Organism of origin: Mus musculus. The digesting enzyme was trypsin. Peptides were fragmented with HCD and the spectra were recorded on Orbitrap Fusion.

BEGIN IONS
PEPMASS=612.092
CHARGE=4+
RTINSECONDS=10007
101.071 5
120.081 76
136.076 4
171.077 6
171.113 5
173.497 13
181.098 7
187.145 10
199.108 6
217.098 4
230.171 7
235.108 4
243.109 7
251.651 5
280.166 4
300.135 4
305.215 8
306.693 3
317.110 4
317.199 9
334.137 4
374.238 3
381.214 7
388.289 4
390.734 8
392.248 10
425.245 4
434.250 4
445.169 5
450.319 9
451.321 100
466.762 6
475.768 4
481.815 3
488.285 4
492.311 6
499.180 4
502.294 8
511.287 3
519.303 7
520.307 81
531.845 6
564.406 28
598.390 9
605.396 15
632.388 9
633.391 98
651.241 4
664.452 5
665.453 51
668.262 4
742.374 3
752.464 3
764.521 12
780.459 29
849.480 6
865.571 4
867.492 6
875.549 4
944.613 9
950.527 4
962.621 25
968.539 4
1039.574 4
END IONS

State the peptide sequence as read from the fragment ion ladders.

The precursor, m/z 612.092 with charge state 4+, has neutral mass 2444.339 Da.

Starting from water plus a proton (19.018), the y series reads from the C-terminus:
y1 451.321: +432.303 = K(+304.21)
y2 564.406: +113.085 = L/I
y3 665.453: +101.047 = T
y4 764.521: +99.068 = V
y5 865.571: +101.050 = T
y6 962.621: +97.050 = P
MH+ - last y ion: 1482.73 = a gap of unknown composition

Start at 1.007 (a proton) and follow the b series from the N-terminus:
b1 392.248: +391.241 = S with the terminal +304.21
b2 520.307: +128.059 = Q
b3 633.391: +113.084 = L/I
b4 780.459: +147.068 = F
b5 867.492: +87.033 = S
b6 968.539: +101.047 = T
b7 1039.574: +71.035 = A

Joining the ladders at b 1039.574 and y 962.621: 444.16 = a gap of unknown composition

What the steps support is [TMTpro]-SQLFSTA<gap 444.16>PTVTLK[TMTpro]; they leave the rest open. L = Leu or Ile.

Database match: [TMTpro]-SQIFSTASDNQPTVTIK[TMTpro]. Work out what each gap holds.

444.16 Da is SDNQ, whose residues add up to 444.160.
The peptide's calculated mass is 2444.341 Da.

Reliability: confident, 99%
Peak assignments:
ion	m/z
y1	451.32
y2	564.41
y3	665.45
y4	764.52
y5	865.57
y6	962.62
y6++	481.82
b1	392.25
b2	520.31
b3	633.39
b4	780.46
b5	867.49
b6	968.54
b7	1039.57
y6-H2O	944.61
b2-H2O	502.29
b5-H2O	849.48
b6-H2O	950.53
a2	492.31
a3	605.40
a4	752.46
internal PT-CO	171.11
internal PT-H2O	181.10
internal PT	199.11
internal FS-H2O	217.10
internal FS	235.11
internal NQ	243.11
internal SDN	317.11
internal SDNQ	445.17
imm Q	101.07
imm F	120.08
cleaved tag	305.22